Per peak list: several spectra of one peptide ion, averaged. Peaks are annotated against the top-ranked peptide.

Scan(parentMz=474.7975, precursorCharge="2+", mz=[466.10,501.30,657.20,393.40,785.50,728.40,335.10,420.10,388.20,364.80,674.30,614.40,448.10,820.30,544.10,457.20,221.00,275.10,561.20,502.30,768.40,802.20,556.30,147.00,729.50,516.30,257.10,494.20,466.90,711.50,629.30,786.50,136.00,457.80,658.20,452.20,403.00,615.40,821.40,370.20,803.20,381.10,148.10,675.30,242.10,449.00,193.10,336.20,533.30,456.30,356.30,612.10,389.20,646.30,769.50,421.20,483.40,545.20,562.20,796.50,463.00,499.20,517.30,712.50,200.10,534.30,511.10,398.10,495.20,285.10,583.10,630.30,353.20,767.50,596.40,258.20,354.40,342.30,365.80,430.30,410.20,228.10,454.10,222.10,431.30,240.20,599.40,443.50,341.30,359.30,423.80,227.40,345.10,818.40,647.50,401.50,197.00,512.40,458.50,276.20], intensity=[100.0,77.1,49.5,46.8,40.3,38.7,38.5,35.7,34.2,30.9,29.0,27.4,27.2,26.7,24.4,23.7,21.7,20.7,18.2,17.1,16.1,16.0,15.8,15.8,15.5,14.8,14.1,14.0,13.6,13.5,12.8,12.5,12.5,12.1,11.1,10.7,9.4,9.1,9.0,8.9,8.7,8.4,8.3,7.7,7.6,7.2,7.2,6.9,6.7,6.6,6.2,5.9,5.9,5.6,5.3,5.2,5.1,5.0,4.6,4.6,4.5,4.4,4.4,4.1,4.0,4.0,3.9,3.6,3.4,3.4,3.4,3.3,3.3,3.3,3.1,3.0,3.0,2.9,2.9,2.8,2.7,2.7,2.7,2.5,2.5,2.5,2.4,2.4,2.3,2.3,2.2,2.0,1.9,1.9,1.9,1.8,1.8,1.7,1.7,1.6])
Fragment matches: 147.00 = y1 | 275.10 = y2 | 388.20 = y3 | 501.30 = y4 | 614.40 = y5 | 728.40 = y6 | 364.80 = y6++ | 785.50 = y7 | 393.40 = y7++ | 221.00 = b2 | 335.10 = b3 | 448.10 = b4 | 561.20 = b5 | 674.30 = b6 | 257.10 = y2-H2O | 370.20 = y3-H2O | 596.40 = y5-H2O | 768.40 = y7-NH3 | 544.10 = b5-NH3 | 193.10 = a2 | 646.30 = a6 | 466.10 = prec-H2O++ | 389.20 = y3 iso1 | 449.00 = b4 iso1 | 502.30 = y4 iso1 | 545.20 = b5-NH3 iso1 | 562.20 = b5 iso1 | 615.40 = y5 iso1 | 675.30 = b6 iso1 | 729.50 = y6 iso1 | 769.50 = y7-NH3 iso1 | 786.50 = y7 iso1
Shortlist:
#1 YGNILLKK (0.99)
Formula: C45H77N11O11 | Monoisotopic mass: 947.5804 Da | From protein: L-fucose mutarotase (fucU, P0AEN8) | Organism: Escherichia coli | Stretches of unproven order: none

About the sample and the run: The biological material was derived from Escherichia coli. Fragment ions were generated by CID. Low-resolution MS/MS; allow 0.5 m/z on fragment masses.